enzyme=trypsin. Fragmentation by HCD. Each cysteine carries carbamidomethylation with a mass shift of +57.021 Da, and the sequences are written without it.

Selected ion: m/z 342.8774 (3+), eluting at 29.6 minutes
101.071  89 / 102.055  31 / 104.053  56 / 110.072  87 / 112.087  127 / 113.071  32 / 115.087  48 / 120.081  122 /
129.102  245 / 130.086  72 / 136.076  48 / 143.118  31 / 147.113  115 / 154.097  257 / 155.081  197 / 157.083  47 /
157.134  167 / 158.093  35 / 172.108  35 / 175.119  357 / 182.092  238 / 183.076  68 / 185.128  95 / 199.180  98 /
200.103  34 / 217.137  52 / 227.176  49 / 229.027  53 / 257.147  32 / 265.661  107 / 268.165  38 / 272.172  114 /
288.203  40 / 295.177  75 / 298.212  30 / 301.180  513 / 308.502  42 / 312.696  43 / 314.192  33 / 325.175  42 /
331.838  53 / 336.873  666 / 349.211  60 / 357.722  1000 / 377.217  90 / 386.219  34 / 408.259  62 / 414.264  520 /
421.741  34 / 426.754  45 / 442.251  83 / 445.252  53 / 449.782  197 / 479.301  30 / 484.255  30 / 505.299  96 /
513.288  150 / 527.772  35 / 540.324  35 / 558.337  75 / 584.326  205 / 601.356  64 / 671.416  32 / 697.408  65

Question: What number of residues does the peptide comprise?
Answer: The peptide is 9 residues long.

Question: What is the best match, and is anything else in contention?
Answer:
1) QAILAAQRR (prob. 99%)

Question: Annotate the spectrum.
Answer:
- a1, 101.07
- immonium R-NH3, 112.09
- internal AI-CO, 157.13
- y1-NH3, 158.09
- a2, 172.11
- y1, 175.12
- b2-H2O, 182.09
- b2-NH3, 183.08
- internal AI, 185.13
- internal IL-CO, 199.18
- b2, 200.10
- internal IL, 227.18
- y4-NH3^2, 257.15
- y4^2, 265.66
- b3-H2O, 295.18
- internal AIL, 298.21
- y5^2, 301.18
- y2-NH3, 314.19
- p-H2O^3, 336.87
- y6-NH3^2, 349.21
- y6^2, 357.72
- b4-H2O, 408.26
- y7^2, 414.26
- b8^2, 426.75
- y3-NH3, 442.25
- y8^2, 449.78
- b5-H2O, 479.30
- y4-NH3, 513.29
- y5-NH3, 584.33
- y5, 601.36
- y6-NH3, 697.41

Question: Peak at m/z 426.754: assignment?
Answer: The ion b8^2 accounts for m/z 426.754: the first 8 residues (QAILAAQR), charge 2+.

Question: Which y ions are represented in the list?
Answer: y1, y4, y5, y6, y7 and y8.

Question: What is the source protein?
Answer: Endothelial differentiation-related factor 1 (EDF1, O60869), residues 26 to 34.

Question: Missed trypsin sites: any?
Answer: Cleavage did not occur after R8; the total is 1.